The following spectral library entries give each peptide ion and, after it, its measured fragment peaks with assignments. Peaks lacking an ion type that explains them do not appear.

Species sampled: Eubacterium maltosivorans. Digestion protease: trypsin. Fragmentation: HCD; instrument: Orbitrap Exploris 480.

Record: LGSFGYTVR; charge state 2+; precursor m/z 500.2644
171.114 48 b2
175.118 37 y1
595.316 100 y5
742.385 54 y6
829.429 59 y7
886.444 75 y8
Probability correct: 0.99